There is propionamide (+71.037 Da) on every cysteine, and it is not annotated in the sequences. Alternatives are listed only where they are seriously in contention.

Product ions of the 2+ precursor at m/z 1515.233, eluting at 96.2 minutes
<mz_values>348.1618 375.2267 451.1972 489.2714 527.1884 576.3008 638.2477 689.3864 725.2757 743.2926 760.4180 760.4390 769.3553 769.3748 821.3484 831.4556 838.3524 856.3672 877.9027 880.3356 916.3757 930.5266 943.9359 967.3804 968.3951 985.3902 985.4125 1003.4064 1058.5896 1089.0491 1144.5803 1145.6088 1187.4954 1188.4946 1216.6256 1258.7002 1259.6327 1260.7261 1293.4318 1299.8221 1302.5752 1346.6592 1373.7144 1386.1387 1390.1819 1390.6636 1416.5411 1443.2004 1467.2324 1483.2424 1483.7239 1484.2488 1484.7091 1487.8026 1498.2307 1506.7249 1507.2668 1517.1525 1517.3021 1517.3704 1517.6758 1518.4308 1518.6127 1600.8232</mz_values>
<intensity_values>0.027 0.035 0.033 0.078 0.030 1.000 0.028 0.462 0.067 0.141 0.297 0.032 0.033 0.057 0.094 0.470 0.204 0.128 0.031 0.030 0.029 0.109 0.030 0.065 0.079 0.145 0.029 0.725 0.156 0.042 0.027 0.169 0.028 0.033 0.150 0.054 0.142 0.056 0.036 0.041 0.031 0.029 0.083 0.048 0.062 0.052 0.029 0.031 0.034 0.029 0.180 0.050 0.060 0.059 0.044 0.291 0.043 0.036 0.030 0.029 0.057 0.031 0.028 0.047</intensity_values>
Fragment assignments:
- internal SLM(ox), 348.16
- y3, 375.23
- y4, 489.27
- y5, 576.30
- b7-H2O, 638.25
- y6, 689.39
- b8-H2O, 725.28
- b8, 743.29
- y7, 760.42
- y8, 831.46
- b9-H2O, 838.35
- b9, 856.37
- y9, 930.53
- b10-H2O, 985.39
- b10, 1003.41
- y10, 1058.59
- y11, 1145.61
- b12, 1187.50
- b12 M+1, 1188.49
- y12, 1258.70
- y24^2+, 1259.63
- y26^2+, 1346.66
- y13, 1373.71
- y27^2+, 1390.18
- parent-CH4SO^2+, 1483.24
- parent-NH3^2+, 1506.72
- y15, 1600.82
Proposed peptide: SYSSSSGSLM(ox)PSLENLDLSQVAAISNDLK
Estimated confidence: 0.99
Mods: oxidation on M10; Elemental formula: C127H209N33O50S; Protein match: Neurofilament light polypeptide (NEFL, P07196); Location: 56-84; Taxon: Homo sapiens; Observed mass: 3028.451 Da

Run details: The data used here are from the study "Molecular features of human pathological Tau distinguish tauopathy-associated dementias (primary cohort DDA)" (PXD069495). Sample species: Homo sapiens. Sample details: material: cerebral cortex; clinical group: chronic traumatic encephalopathy; extract: sarkosyl-insoluble fraction. The digest was prepared with trypsin. Recorded on timsTOF Pro.